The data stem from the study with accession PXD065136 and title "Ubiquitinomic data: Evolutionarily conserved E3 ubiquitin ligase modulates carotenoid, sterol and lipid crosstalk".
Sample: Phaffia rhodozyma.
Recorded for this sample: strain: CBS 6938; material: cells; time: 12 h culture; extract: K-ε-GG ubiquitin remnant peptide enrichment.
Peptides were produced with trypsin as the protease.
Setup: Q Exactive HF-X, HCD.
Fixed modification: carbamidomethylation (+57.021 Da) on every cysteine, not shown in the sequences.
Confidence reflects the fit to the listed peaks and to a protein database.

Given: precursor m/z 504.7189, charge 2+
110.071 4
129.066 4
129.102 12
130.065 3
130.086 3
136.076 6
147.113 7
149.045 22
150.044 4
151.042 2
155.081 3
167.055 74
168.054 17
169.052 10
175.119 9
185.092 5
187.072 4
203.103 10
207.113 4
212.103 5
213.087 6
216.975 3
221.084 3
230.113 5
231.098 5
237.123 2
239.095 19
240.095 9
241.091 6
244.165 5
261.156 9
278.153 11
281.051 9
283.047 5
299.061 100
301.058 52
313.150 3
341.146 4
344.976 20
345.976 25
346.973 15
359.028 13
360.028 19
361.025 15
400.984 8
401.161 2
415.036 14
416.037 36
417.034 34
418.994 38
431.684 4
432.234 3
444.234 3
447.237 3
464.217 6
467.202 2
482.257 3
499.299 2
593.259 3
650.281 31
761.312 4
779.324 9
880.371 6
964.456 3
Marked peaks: 147.113 (y1) | 278.153 (y2) | 464.217 (y4) | 593.259 (y5) | 650.281 (y6) | 779.324 (y7) | 880.371 (y8) | 129.066 (b2) | 230.113 (b3) | 129.102 (y1-H2O) | 130.086 (y1-NH3) | 761.312 (y7-H2O) | 431.684 (y8-H2O++) | 467.202 (y9-H2O++) | 212.103 (b3-H2O) | 341.146 (b4-H2O)
Putative peptide: GATEGEGEMK (prob. 0.90)
Modifications: none | Chemical formula: C39H65N11O18S | Monoisotopic mass: 1007.4230 Da | Explained intensity: 15% | From protein: Uncharacterized protein (A0A0F7SNG2) | Location: 36-45